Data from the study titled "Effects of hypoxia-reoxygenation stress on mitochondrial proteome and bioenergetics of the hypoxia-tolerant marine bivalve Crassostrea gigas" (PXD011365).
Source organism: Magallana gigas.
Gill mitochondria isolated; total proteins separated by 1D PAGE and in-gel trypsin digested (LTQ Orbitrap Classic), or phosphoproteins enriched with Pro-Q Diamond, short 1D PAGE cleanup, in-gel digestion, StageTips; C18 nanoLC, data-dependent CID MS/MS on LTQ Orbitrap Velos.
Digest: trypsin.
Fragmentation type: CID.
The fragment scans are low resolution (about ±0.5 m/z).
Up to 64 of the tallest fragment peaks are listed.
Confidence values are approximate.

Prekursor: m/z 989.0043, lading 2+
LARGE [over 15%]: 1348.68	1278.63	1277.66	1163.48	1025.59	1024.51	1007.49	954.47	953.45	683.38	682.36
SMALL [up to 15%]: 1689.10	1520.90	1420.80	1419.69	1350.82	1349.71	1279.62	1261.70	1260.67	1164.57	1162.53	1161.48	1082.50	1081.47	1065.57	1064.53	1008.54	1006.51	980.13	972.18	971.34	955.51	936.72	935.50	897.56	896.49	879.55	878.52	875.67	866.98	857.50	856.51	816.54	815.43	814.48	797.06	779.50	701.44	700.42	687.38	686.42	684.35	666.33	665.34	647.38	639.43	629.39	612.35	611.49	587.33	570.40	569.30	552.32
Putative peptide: INTQTAAPVQPPPSDAVDR
Est. probability: 0.99
Mods: none; Calculated mass: 1975.9963 Da; Error: -1.1 ppm; Precursor neutral mass: 1975.994 Da; Residues the ladder does not order: I1-Q4, P8-V9, P12-R19
Matched peaks:
953.45 y9
1277.66 y12
1278.63 y12 iso1
954.47 y9 iso1
683.38 b7-NH3
682.36 b7-H2O
1024.51 b10
1348.68 y13
1025.59 b10 iso1
1163.48 y11-NH3
1007.49 b10-NH3
1006.51 b10-H2O
1349.71 y13 iso1
700.42 b7
1081.47 y10
1162.53 y11-H2O
684.35 b7-NH3 iso1
1008.54 b10-NH3 iso1
878.52 b9-H2O
701.44 b7 iso1
896.49 b9
1064.53 y10-NH3
856.51 y8
1065.57 y10-NH3 iso1
1082.50 y10 iso1
1164.57 y11-NH3 iso1
629.39 b6
639.43 y12^2
980.13 p-H2O^2
1520.90 y15
1420.80 y14 iso1
935.50 y9-H2O
1419.69 y14
897.56 b9 iso1
1260.67 y12-NH3
779.50 b8-H2O
1261.70 y12-NH3 iso1
857.50 y8 iso1